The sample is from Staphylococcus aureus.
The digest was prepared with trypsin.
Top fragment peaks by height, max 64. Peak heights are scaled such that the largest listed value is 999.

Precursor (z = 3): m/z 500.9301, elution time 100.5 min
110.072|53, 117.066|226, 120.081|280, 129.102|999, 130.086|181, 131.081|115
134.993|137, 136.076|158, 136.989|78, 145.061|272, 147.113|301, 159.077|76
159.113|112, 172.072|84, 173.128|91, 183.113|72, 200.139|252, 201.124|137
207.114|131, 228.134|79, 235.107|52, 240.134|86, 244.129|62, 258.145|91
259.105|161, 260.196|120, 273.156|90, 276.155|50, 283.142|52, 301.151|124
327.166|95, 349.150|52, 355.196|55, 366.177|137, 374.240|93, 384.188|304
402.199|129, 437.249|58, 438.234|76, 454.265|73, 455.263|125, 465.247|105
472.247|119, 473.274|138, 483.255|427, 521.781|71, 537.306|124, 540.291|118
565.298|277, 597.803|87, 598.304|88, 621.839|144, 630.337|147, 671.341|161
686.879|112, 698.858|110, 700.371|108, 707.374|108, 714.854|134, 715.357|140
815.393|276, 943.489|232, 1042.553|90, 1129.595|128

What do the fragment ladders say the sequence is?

Precursor neutral mass is 1499.768 Da (m/z 500.9301, charge state 3+).

From the C-terminus, the y series, with water plus one proton (19.018) as its origin:
y1 147.113: +128.095 = K
y2 260.196: +113.083 = L/I
y3 374.240: +114.044 = N
y4 537.306: +163.066 = Y
y5 700.371: +163.065 = Y
y6 815.393: +115.022 = D
y7 943.489: +128.096 = K
y8 1042.553: +99.064 = V
y9 1129.595: +87.042 = S
What remains between the final y ion and the whole peptide (MH+)? 371.18 = an unresolved gap

The b ladder begins at 1.007 (a proton) and is read from the N-terminus:
b2 145.061: +144.054 = a mass that would fit G + S
b3 259.105: +114.044 = N

Joining the ladders at b 259.105 and y 1129.595: 113.08 = L/I

Together the steps give [144.054 Da]NLSVKDYYNLK, with each open stretch written as its mass. I and L are not distinguished.

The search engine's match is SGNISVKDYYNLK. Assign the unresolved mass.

Gap 144.054 -> SG (144.053)
The whole peptide comes to 1499.762 Da, against 1499.768 measured.

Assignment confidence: 99%
Peak assignments: a2 117.07, y1-H2O 129.10, y1-NH3 130.09, Y immonium 136.08, b2 145.06, y1 147.11, b3 259.11, y2 260.20, y3 374.24, y7^2 472.25, y8^2 521.78, y4 537.31, y9^2 565.30, y10^2 621.84, y12-NH3^2 698.86, y5 700.37, y12^2 707.37, y6 815.39, y7 943.49, y8 1042.55, y9 1129.60